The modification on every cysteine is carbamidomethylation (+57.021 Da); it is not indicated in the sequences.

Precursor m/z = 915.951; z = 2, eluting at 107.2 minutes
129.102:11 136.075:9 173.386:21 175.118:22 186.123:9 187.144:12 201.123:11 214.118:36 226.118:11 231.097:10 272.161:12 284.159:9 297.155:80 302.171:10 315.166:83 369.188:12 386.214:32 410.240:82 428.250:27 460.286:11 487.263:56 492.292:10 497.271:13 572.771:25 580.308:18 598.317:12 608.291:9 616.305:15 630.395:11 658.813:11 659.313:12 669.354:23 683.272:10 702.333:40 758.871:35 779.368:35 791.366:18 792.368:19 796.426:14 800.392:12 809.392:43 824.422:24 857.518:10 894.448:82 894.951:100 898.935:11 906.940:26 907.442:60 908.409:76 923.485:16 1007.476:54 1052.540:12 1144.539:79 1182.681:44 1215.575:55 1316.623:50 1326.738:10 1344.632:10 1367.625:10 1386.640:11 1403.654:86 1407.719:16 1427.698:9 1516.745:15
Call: (+43.01)-GITISTAHVEYETPNR (prob. 85%)
PTMs: carbamylation on the N-terminus | Elemental formula: C78H123N23O28 | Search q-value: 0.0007 | Neutral mass: 1829.887 Da | Stretches of unproven order: G1-I2, P14-N15
Peak annotations: 136.075 [Imm-Y]; 175.118 [y1+]; 186.123 [a2+]; 201.123 [internal IS]; 214.118 [b2+]; 231.097 [internal ET]; 284.159 [internal TIS-H2O]; 297.155 [b3-H2O+]; 302.171 [internal TIS]; 315.166 [b3+]; 369.188 [y3-NH3+]; 386.214 [y3+]; 410.240 [b4-H2O+]; 428.250 [b4+]; 487.263 [y4+]; 497.271 [b5-H2O+]; 572.771 [y9++]; 598.317 [b6-H2O+]; 608.291 [y10++]; 616.305 [y5+]; 658.813 [y11++]; 659.313 [y11++ isotope]; 669.354 [b7-H2O+]; 702.333 [y12++]; 758.871 [y13++]; 779.368 [y6+]; 796.426 [a8+]; 800.392 [y14-H2O++]; 809.392 [y14++]; 824.422 [b8+]; 906.940 [precursor-H2O++]; 907.442 [precursor-NH3++]; 908.409 [y7+]; 923.485 [b9+]; 1007.476 [y8+]; 1052.540 [b10+]; 1144.539 [y9+]; 1215.575 [y10+]; 1316.623 [y11+]; 1344.632 [b12+]; 1386.640 [y12-NH3+]; 1403.654 [y12+]; 1516.745 [y13+]

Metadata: Sample details: organism: human gut microbiota; material: fecal microbes (stool). Peptides were generated by digestion with trypsin. Measured on Orbitrap Fusion (HCD).